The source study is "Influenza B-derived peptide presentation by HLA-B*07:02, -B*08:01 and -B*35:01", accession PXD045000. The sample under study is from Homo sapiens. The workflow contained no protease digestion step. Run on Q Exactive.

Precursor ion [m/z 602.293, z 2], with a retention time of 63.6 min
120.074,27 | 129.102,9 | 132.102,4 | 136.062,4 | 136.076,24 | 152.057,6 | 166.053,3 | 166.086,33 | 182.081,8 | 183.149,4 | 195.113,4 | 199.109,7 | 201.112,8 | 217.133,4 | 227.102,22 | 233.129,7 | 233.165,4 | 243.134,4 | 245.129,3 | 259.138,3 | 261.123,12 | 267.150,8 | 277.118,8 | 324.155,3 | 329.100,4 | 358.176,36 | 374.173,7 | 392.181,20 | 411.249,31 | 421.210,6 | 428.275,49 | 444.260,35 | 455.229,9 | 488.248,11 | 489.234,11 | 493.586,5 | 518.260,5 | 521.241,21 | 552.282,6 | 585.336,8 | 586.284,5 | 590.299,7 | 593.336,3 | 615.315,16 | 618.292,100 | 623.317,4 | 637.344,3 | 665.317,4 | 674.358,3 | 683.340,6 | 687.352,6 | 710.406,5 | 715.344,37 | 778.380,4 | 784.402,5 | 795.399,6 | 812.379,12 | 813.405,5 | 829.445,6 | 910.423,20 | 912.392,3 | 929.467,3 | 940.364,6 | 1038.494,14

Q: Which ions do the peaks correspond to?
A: 136.076 Y immonium, 166.086 y1, 195.113 int(PP), 199.109 int(PE-CO), 227.102 int(PE), 233.129 a2, 261.123 b2, 277.118 y2-H2O, 324.155 int(PPE), 358.176 int(PYP), 374.173 y3-H2O, 392.181 y3, 421.210 int(PPPE), 455.229 int(PYPP), 489.234 y4, 518.260 int(PPPPE), 521.241 b4, 552.282 int(PYPPP), 586.284 y5, 590.299 a5, 615.315 int(PPPPPE), 618.292 b5, 683.340 y6, 687.352 a6, 715.344 b6, 1038.494 b9

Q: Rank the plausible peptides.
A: {"YPYPPPPPEF": "secure"}

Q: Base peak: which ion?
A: m/z: 618.292 | Ion: b5 | Description: the first 5 residues (YPYPP), charge 1+

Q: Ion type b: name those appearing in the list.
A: b2, b4, b5, b6 and b9.

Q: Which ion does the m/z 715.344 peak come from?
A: That peak, m/z 715.344, is b6: the first 6 residues (YPYPPP), charge 1+.